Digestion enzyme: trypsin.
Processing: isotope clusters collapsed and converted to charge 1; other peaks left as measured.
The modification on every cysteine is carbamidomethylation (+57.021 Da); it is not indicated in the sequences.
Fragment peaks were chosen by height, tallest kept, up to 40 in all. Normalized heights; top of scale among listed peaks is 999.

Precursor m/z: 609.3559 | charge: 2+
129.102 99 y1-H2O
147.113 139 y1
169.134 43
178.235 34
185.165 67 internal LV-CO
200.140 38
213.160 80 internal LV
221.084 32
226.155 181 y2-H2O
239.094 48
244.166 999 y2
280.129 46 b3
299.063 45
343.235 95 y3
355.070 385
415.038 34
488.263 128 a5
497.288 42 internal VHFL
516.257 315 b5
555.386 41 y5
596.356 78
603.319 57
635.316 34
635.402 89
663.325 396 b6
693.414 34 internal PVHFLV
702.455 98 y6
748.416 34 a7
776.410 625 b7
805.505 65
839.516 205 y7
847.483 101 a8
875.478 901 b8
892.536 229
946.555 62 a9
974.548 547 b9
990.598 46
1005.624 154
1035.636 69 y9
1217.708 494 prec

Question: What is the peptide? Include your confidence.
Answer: [-17.0265]-QAPVHFLVVPK (firm, 99%)

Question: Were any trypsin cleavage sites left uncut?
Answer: It has none.

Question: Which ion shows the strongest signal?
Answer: Identity of m/z 244.166: y2 - the last 2 residues (PK), charge 1+.

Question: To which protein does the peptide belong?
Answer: SFRICE_023509 (SFRICE_023509, A0A2H1W114, Spodoptera frugiperda), residues 39 to 49; number of other genes with the same peptide: 2.

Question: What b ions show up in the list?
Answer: b3, b5, b6, b7, b8 and b9.